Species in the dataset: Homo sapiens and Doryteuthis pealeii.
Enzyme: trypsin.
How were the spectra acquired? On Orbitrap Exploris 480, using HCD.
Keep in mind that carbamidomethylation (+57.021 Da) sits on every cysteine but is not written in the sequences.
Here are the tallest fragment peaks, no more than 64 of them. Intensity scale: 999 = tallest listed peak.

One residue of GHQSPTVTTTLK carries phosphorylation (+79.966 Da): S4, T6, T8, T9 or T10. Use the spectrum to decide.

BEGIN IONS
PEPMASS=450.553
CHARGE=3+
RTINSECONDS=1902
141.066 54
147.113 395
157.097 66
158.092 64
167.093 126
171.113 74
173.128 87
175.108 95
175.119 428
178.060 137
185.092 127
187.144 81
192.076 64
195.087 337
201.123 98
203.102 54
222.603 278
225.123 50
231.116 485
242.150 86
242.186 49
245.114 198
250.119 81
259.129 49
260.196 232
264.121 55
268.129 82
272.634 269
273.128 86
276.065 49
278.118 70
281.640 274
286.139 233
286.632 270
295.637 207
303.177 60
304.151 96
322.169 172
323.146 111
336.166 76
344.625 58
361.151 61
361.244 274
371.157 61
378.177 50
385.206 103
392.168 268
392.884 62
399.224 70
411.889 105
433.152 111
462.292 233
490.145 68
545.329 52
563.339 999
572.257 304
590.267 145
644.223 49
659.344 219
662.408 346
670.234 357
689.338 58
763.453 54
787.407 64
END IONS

It sits on S4: GHQS(+79.97)PTVTTTLK. The fragment evidence, b4+ at 490.145 and y7+ at 763.453, agrees with S4 but not with T6. Modification at S4 explains b4+ at 490.145, y5+ at 563.339 and y6+ at 662.408; modification at T8 does not. y4+ at 462.292, y5+ at 563.339 and y6+ at 662.408 can be explained by S4 but not by T9.

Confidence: 99%
Marked peaks:
- y1+, 147.113
- a2+, 167.093
- internal TV-CO, 173.128
- internal TT-CO, 175.108
- internal TT-H2O, 185.092
- b2+, 195.087
- internal TV, 201.123
- internal TT, 203.102
- y2-H2O+, 242.186
- b5-H3PO4++, 245.114
- y2+, 260.196
- internal TTT-H2O, 286.139
- b6-H3PO4++, 295.637
- internal TTT, 304.151
- b3+, 323.146
- b6++, 344.625
- y3+, 361.244
- b4-H3PO4+, 392.168
- internal PTVT, 399.224
- y4+, 462.292
- b4+, 490.145
- y5-H2O+, 545.329
- y5+, 563.339
- b6-H3PO4+, 590.267
- y6+, 662.408
- b6-H2O+, 670.234
- b7-H3PO4+, 689.338
- y7+, 763.453